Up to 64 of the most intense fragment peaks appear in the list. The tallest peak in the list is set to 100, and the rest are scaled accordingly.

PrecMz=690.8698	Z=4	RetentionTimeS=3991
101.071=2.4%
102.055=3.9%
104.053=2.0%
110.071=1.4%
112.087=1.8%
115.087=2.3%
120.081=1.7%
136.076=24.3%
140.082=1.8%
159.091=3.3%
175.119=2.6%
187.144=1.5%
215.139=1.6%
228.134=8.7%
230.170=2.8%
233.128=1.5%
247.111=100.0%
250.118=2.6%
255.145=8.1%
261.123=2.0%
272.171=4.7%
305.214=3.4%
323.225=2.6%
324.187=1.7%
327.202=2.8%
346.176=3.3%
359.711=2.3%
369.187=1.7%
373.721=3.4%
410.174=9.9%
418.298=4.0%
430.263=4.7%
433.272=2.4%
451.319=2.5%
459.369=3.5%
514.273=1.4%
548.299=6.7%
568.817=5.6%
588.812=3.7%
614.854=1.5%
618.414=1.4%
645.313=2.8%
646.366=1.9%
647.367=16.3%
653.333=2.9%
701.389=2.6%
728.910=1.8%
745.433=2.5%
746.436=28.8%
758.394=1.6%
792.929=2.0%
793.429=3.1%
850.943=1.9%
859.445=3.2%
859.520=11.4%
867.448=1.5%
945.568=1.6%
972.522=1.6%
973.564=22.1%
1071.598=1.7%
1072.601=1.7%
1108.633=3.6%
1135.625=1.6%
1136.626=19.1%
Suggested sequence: [TMTpro]-RAGELTEDEVERVITIMQNPR 0.90
Mods: a TMTpro tag on the N-terminus | Elemental formula: C110[13C]7H199N33[15N]2O39S | Calculated mass: 2759.4561 Da | Bond coverage: 11 of 20 | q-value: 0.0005
Assignments:
imm Q: 101.071
imm E: 102.055
imm M: 104.053
imm R-NH3: 112.087
y1: 175.119
y2-NH3: 255.145
y2: 272.171
intact tag: 305.214
b4^2: 359.711
y3-NH3: 369.187
y4: 514.273
b8^2: 588.812
y5: 645.313
b9^2: 653.333
b4-NH3: 701.389
y6: 758.394
y13^2: 792.929
y13^2+i: 793.429
y7: 859.445
y8: 972.522
y9: 1071.598
y9+i: 1072.601

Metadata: The sample originates from Homo sapiens. Experimental condition: run type: fraction series; extract: whole proteome (no phospho-enrichment); tmt channels: vehicle (DMSO) or ALK inhibitor (AL1), monoculture or coculture with fibroblasts, 4 replicates each; fraction: 11. Enzymatic digestion was performed using trypsin. Instrument: Q Exactive, HCD.